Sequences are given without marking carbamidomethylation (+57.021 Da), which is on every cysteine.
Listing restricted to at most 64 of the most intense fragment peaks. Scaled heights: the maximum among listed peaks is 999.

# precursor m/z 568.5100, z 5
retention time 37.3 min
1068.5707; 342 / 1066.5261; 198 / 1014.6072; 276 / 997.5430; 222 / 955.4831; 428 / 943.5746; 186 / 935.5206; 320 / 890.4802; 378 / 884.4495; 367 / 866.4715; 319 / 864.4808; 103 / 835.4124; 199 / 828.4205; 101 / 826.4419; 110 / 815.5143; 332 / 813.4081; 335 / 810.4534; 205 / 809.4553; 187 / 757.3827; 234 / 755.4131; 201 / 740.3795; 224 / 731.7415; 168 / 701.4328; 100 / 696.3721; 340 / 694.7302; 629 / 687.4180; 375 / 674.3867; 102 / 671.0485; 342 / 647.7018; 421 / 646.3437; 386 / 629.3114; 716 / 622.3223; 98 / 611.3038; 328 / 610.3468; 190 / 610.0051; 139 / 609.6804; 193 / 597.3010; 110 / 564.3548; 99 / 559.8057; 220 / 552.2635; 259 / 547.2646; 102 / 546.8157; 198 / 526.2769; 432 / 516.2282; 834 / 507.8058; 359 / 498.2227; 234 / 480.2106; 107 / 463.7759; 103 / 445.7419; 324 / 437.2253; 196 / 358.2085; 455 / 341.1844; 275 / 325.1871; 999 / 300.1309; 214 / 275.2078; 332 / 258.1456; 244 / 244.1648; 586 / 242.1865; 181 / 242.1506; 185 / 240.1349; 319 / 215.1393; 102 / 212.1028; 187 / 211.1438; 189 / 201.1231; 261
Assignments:
| m/z | ion |
|---|---|
| 275.21 | y2+ +KK |
| 687.42 | y6+ |
| 815.51 | y7+ +K |
| 943.57 | y8+ +Q |
| 1014.61 | y9+ +A |
| 507.81 | y9++ |
| 564.35 | y10++ +I |
| 609.68 | y16+++ |
| 671.05 | y18+++ +AL |
| 694.73 | y19+++ +A |
| 258.15 | b2+ +KE |
| 516.23 | b4+ +EE |
| 629.31 | b5+ +L |
| 757.38 | b6+ +Q |
| 828.42 | b7+ +A |
| 463.78 | y8-NH3++ |
| 997.54 | y18-NH3++ |
| 240.13 | b2-H2O+ |
| 498.22 | b4-H2O+ |
| 611.30 | b5-H2O+ |
| 1066.53 | b10-NH3+ |
| 300.13 | NNA internal |
Peptide: KEEELQAALARLDDEIAQKNNALKK
Reliability: 98%
Mods: none
Calculated monoisotopic mass: 2837.5247 Da
Cleavages seen: 12 of 24
Species: Homo sapiens
Precursor neutral mass: 2837.514 Da

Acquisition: In terms of species, the sample is from Homo sapiens. Recorded for this sample: material: lung tissue; clinical group: adjacent non-tumor lung; method: label-free LC-MS/MS, Q Exactive, basic reversed-phase fractionation; fraction: bRPLC fraction 12. Enzymatic digestion was performed using trypsin. Fragment ions were generated by HCD.